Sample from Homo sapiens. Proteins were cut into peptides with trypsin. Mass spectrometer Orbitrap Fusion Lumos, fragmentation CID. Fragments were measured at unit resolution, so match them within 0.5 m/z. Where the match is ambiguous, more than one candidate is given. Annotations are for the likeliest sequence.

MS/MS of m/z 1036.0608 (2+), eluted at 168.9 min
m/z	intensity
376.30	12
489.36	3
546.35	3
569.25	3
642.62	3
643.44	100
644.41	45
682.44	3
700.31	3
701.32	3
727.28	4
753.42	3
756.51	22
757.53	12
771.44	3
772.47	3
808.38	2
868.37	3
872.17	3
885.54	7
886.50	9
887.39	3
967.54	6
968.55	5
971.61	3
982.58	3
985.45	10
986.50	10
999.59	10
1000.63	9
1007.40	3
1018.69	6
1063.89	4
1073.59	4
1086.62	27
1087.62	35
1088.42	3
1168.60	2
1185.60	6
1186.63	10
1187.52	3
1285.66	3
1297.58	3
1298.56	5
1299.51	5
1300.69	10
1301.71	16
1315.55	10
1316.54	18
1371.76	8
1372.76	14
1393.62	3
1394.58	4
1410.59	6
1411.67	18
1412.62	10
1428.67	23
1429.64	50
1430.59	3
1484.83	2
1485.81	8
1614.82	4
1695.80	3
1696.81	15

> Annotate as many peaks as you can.
y1 at 376.30, y2 at 489.36, y3 at 546.35, y4 at 643.44, y5 at 756.51, y6 at 885.54, y7 at 999.59, y8 at 1086.62, y9 at 1185.60, y10 at 1300.69, y11 at 1371.76, y12 at 1484.83, b7 at 700.31, b8 at 771.44, b9 at 886.50, b10 at 985.45, b12 at 1186.63, b13 at 1315.55, b14 at 1428.67, b17 at 1695.80, y7-NH3 at 982.58, b6-H2O at 569.25, b7-H2O at 682.44, b8-H2O at 753.42, b9-H2O at 868.37, b10-H2O at 967.54, b13-H2O at 1297.58, b13-NH3 at 1298.56, b14-H2O at 1410.59, b14-NH3 at 1411.67, y4 M+1 at 644.41, y5 M+1 at 757.53, b9 M+1 at 887.39, b10-H2O M+1 at 968.55, b12 M+1 at 1187.52, b14-NH3 M+1 at 1412.62

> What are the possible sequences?
SEGALELADVSNELPGLK(tmt)
Conf.: confident, 99%
Runners-up: n/a

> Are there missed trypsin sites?
No.